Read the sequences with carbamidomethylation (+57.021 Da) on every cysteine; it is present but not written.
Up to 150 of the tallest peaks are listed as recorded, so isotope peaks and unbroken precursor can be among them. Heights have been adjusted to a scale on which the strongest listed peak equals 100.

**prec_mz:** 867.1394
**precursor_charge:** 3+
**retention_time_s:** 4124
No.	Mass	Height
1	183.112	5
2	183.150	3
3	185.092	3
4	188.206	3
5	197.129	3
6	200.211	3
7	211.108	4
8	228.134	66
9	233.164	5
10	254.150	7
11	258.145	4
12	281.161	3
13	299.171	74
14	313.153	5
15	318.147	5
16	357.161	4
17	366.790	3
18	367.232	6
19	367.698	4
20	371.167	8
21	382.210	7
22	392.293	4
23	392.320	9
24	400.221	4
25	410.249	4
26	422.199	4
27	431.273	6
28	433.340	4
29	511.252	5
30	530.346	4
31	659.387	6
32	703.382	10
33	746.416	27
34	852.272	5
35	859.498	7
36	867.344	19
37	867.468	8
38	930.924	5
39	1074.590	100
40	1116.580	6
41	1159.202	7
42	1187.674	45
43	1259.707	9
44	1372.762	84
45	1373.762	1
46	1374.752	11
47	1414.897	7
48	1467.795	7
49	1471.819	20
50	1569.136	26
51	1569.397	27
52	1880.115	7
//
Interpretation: INALTGATESGLVNAISQISEVQKR - good, 90%
Matched intensity: 63%
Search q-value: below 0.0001
Protein match: serine--tRNA ligase (G4VIZ9)
Position in protein: 518-542
Observed mass: 2598.396 Da
Fragment matches: 431.273 -> y(3), 659.387 -> y(5), 746.416 -> y(6), 859.498 -> y(7), 1074.590 -> y(9), 1187.674 -> y(10), 1372.762 -> y(12), 1471.819 -> y(13), 228.134 -> b(2), 299.171 -> b(3), 211.108 -> b(2)-NH3, 281.161 -> b(3)-H2O, 258.145 -> int(SGL), 400.221 -> int(NALT), 1373.762 -> y(12) isotope

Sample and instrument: organism=Schistosoma mansoni. Experimental condition: material: esophageal fragment; time: adult, 45 days after mouse infection. Enzymatic digestion was performed using trypsin.